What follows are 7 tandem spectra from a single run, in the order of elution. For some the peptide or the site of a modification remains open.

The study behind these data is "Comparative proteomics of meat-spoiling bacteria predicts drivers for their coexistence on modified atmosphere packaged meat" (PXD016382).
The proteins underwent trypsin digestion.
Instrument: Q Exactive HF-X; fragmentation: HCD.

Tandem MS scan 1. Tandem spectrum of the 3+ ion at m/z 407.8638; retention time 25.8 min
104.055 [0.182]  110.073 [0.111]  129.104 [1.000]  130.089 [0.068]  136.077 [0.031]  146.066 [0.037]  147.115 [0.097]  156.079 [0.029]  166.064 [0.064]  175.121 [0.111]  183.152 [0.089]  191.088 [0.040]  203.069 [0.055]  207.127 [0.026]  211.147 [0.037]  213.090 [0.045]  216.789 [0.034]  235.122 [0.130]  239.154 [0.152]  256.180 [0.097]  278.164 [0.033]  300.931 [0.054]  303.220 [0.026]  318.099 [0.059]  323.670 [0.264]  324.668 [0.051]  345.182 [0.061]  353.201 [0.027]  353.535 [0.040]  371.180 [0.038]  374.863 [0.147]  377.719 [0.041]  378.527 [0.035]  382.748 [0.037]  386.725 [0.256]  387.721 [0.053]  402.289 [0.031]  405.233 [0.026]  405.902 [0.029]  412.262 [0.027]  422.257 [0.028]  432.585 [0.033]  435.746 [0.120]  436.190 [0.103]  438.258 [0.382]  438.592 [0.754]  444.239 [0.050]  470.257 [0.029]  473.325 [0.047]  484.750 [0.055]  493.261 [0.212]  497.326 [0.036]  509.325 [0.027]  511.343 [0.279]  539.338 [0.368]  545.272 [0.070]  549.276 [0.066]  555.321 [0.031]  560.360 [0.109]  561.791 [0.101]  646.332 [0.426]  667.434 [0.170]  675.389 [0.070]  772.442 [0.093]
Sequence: MSDDPDSAVRK at M+1 (90%)
Modified residues: none
Order not fixed by the main ion series: S2-D3
Fragment ions: 147.115 = y1 | 303.220 = y2 | 402.289 = y3 | 473.325 = y4 | 560.360 = y5 | 675.389 = y6 | 772.442 = y7 | 386.725 = y7(2+) | 444.239 = y8(2+) | 545.272 = y10(2+) | 129.104 = y1-H2O | 130.089 = y1-NH3 | 377.719 = y7-H2O(2+) | 191.088 = a2 | 104.055 = immonium M

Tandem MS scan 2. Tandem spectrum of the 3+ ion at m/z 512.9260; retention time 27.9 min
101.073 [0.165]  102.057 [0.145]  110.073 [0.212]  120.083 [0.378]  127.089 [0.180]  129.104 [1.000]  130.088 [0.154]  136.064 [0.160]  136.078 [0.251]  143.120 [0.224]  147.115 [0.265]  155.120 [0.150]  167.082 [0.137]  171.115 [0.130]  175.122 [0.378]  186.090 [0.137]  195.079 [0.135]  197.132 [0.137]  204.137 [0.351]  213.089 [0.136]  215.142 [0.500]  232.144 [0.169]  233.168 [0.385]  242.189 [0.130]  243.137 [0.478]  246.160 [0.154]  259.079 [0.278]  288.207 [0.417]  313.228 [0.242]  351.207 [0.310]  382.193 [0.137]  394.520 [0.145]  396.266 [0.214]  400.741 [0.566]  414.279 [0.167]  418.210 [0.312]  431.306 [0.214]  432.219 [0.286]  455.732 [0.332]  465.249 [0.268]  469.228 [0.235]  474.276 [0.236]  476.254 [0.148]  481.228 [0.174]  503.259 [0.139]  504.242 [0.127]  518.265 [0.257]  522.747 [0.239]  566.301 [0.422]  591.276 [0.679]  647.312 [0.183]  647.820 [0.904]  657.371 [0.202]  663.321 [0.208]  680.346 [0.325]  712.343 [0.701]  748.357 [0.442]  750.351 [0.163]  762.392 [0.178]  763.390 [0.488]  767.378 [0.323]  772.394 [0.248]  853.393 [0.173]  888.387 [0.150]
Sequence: IEIHRPEEN[Deamidated]GGER (85%)
Modified residues: deamidation on N9
Mass error: +15.2 ppm
Protein match: Peptide chain release factor 3 (prfC, A0AAW8RD21)
Order not fixed by the main ion series: P6-N9, G10-E12
Fragment ions: 175.122 = y1 | 418.210 = y4 | 888.387 = y8 | 522.747 = y9(2+) | 591.276 = y10(2+) | 394.520 = y10(3+) | 647.820 = y11(2+) | 432.219 = y11(3+) | 712.343 = y12(2+) | 243.137 = b2 | 215.142 = a2 | 102.057 = immonium E | 110.073 = immonium H

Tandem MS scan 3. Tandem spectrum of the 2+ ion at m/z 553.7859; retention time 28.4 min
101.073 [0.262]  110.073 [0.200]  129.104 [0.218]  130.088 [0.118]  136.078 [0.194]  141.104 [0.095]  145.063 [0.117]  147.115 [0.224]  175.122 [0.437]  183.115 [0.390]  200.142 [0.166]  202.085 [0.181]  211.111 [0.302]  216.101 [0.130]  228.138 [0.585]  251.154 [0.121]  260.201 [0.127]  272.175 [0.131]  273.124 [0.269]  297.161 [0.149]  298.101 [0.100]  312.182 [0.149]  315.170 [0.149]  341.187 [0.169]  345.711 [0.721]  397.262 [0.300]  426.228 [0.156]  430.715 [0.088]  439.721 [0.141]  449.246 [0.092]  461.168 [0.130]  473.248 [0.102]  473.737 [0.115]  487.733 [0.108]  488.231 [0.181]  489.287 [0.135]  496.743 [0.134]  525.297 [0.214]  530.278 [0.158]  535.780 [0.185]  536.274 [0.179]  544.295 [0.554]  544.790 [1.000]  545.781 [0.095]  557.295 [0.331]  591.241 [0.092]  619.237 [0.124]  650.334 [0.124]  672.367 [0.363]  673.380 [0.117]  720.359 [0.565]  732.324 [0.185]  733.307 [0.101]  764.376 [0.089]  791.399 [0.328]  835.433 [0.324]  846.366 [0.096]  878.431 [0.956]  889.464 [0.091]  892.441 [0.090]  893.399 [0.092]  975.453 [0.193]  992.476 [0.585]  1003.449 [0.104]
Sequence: INSAYC[Carbamidomethyl]HLK at M+1 (99%)
Modified residues: carbamidomethylation on C6
Order not fixed by the main ion series: none
Fragment ions: 147.115 = y1 | 260.201 = y2 | 397.262 = y3 | 557.295 = y4 | 720.359 = y5 | 791.399 = y6 | 878.431 = y7 | 439.721 = y7(2+) | 992.476 = y8 | 496.743 = y8(2+) | 228.138 = b2 | 315.170 = b3 | 846.366 = b7 | 129.104 = y1-H2O | 130.088 = y1-NH3 | 430.715 = y7-H2O(2+) | 975.453 = y8-NH3 | 487.733 = y8-H2O(2+) | 488.231 = y8-NH3(2+) | 211.111 = b2-NH3 | 297.161 = b3-H2O | 200.142 = a2 | 202.085 = int. NS | 251.154 = int. HL | 273.124 = int. NSA | 298.101 = int. C[Carbamidomethyl]H | 461.168 = int. YC[Carbamidomethyl]H | 110.073 = immonium H | 136.078 = immonium Y

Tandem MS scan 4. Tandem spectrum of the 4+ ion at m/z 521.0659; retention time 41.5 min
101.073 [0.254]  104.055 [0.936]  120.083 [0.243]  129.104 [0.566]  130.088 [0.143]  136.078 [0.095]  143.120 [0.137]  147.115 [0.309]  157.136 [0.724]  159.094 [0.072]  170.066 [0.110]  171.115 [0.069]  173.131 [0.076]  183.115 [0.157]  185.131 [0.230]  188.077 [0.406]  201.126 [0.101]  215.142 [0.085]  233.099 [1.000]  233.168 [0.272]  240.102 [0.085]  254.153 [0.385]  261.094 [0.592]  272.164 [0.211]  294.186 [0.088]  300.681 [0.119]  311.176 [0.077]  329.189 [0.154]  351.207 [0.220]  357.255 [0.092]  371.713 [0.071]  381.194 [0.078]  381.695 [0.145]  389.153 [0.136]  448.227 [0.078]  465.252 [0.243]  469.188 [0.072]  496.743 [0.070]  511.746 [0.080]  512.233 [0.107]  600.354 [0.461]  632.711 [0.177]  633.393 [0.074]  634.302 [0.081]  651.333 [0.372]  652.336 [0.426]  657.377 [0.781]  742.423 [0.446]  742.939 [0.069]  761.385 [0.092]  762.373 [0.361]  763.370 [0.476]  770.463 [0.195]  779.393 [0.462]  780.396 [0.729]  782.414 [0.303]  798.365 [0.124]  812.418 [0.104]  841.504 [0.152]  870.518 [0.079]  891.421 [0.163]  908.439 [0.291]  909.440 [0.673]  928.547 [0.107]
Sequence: ALGLNKLNSTVVKPANEAIK at M+1 (55%)
Fragment ions: 147.115 = y1 | 742.423 = y7 | 371.713 = y7(2+) | 870.518 = y8 | 632.711 = y18(3+) | 185.131 = b2 | 129.104 = y1-H2O | 130.088 = y1-NH3 | 157.136 = a2

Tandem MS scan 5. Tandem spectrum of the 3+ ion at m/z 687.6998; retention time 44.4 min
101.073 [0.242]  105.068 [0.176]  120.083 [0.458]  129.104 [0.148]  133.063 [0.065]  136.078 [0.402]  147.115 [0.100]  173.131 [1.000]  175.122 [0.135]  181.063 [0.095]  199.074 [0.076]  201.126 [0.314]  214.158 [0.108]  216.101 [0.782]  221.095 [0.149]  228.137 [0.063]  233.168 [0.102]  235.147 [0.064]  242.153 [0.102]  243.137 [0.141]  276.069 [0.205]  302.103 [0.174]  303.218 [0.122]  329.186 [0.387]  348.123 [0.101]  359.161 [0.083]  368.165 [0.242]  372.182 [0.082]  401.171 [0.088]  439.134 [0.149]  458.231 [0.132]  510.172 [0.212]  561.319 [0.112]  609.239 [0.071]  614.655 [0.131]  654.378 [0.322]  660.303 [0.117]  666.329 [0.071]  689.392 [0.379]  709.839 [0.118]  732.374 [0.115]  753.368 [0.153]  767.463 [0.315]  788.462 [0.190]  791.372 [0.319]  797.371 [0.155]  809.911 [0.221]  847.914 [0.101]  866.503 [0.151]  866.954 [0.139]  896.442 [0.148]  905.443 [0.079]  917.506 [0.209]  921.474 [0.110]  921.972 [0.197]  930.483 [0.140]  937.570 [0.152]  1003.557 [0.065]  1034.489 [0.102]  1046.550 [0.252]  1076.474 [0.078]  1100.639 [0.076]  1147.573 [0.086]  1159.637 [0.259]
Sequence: TVQLLETQLEEEQTDRK at M+1 (99%)
Modified residues: none
Protein match: Uncharacterized protein (CKN69_11470, A0A2R8A1N8)
Order not fixed by the main ion series: T1-V2, E6-Q8, E11-D15
Fragment ions: 147.115 = y1 | 303.218 = y2 | 905.443 = y7 | 1034.489 = y8 | 1147.573 = y9 | 753.368 = y12(2+) | 809.911 = y13(2+) | 930.483 = y15(2+) | 201.126 = b2 | 329.186 = b3 | 129.104 = y1-H2O | 921.474 = y15-H2O(2+) | 921.972 = y15-NH3(2+) | 173.131 = a2 | 359.161 = int. ETQ | 372.182 = int. LEE | 101.073 = immonium Q

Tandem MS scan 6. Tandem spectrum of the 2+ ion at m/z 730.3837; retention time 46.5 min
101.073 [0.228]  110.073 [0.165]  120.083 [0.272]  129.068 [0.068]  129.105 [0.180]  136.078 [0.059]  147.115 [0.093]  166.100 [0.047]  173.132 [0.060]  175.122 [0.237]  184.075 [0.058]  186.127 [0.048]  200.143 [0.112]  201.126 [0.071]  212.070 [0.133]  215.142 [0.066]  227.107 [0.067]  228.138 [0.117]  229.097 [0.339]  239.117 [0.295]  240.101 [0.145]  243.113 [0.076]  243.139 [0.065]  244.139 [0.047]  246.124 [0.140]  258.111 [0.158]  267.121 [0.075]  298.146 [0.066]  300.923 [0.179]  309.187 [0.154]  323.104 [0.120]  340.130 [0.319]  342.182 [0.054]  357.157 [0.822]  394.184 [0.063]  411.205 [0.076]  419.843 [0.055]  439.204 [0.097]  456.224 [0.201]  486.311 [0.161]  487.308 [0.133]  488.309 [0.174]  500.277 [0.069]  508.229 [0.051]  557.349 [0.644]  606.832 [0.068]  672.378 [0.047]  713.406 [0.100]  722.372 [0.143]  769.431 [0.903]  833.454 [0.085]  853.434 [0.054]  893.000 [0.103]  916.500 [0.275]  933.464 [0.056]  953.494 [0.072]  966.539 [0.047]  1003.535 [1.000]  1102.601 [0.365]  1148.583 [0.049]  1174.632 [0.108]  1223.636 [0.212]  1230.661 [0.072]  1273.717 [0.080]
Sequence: NNQVSFPDAPTLR at M+1 (99%)
Modified residues: none
Protein match: Sugar fermentation stimulation protein homolog (sfsA, A0A2R7ZYR7)
Order not fixed by the main ion series: P10-L12
Fragment ions: 175.122 = y1 | 486.311 = y4 | 557.349 = y5 | 672.378 = y6 | 769.431 = y7 | 916.500 = y8 | 1003.535 = y9 | 1102.601 = y10 | 1230.661 = y11 | 229.097 = b2 | 357.157 = b3 | 456.224 = b4 | 606.832 = y11-H2O(2+) | 212.070 = b2-NH3 | 340.130 = b3-NH3 | 439.204 = b4-NH3 | 200.143 = int. QV-CO | 215.142 = int. TL | 228.138 = int. QV | 243.113 = int. NQ | 342.182 = int. NQV | 101.073 = immonium Q | 120.083 = immonium F

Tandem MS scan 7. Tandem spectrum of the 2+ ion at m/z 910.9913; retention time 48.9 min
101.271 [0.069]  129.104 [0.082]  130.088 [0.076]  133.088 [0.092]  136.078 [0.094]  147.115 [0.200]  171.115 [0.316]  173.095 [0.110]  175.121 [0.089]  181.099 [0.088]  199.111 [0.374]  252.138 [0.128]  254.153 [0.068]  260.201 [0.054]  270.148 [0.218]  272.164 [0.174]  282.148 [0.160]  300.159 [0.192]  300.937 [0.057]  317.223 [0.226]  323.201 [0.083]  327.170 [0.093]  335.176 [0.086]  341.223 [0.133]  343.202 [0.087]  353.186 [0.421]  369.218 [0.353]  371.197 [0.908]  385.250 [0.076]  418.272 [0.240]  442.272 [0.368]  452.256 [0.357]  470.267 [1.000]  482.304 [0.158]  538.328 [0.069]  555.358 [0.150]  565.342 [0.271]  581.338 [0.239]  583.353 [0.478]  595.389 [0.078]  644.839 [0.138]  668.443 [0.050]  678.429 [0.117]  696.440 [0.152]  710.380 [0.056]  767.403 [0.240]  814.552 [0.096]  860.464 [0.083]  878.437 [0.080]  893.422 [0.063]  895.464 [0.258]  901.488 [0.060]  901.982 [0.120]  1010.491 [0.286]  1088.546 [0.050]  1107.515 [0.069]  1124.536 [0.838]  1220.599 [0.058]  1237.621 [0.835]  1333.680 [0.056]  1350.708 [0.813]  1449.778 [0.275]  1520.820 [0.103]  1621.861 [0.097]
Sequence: TPTAVLLNDQGEYTGIK at M+1 (99%)
Modified residues: none
Order not fixed by the main ion series: T1-P2
Fragment ions: 147.115 = y1 | 260.201 = y2 | 317.223 = y3 | 418.272 = y4 | 581.338 = y5 | 710.380 = y6 | 767.403 = y7 | 895.464 = y8 | 1010.491 = y9 | 1124.536 = y10 | 1237.621 = y11 | 1350.708 = y12 | 1449.778 = y13 | 1520.820 = y14 | 1621.861 = y15 | 199.111 = b2 | 300.159 = b3 | 371.197 = b4 | 470.267 = b5 | 583.353 = b6 | 696.440 = b7 | 129.104 = y1-H2O | 130.088 = y1-NH3 | 878.437 = y8-NH3 | 1107.515 = y10-NH3 | 1220.599 = y11-NH3 | 1333.680 = y12-NH3 | 181.099 = b2-H2O | 282.148 = b3-H2O | 353.186 = b4-H2O | 452.256 = b5-H2O | 565.342 = b6-H2O | 678.429 = b7-H2O | 171.115 = a2 | 272.164 = a3 | 343.202 = a4 | 442.272 = a5 | 555.358 = a6 | 668.443 = a7 | 901.488 = p-H2O(2+) | 901.982 = p-NH3(2+) | 173.095 = int. TA | 252.138 = int. PTA-H2O | 270.148 = int. PTA | 341.223 = int. LLN | 369.218 = int. PTAV | 385.250 = int. TAVL | 482.304 = int. PTAVL | 595.389 = int. PTAVLL | 136.078 = immonium Y